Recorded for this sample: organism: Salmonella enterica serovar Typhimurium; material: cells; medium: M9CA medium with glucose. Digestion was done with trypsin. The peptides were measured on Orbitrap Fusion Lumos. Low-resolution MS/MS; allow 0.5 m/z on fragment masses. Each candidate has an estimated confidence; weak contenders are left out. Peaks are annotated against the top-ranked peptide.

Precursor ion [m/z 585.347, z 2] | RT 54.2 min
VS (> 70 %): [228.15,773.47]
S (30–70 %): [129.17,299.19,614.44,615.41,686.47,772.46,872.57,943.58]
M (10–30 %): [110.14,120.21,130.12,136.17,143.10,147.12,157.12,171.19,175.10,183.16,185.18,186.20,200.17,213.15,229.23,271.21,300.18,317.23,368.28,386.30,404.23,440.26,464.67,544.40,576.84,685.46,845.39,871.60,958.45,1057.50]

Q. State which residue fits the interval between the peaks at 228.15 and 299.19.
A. Spacing 71.04 -> alanine (A), residue mass 71.04.

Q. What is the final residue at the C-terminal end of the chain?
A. Lysine, symbol K.

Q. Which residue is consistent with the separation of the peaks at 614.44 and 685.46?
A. gap=71.02; residue=alanine (A); residue mass=71.04

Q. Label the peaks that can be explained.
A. y1 +K = 147.12; y3 +GI = 317.23; y4 +S = 404.23; y6 +PL = 614.44; y7 +A = 685.46; y8 +S = 772.46; y9 +V = 871.60; b3 +GAV = 228.15; b4 +A = 299.19; y4-18 = 386.30; a3 = 200.17; a4 = 271.21; b2 or y1-18 = 129.17

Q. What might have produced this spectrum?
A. GAVAVSAPLSGIK
ID confidence: high
Close rivals: -

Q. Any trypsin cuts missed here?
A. Missed sites: 0.

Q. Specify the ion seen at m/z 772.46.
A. The ion y8 gives the peak at m/z 772.46; it corresponds to the last 8 residues (SAPLSGIK), charge 1+.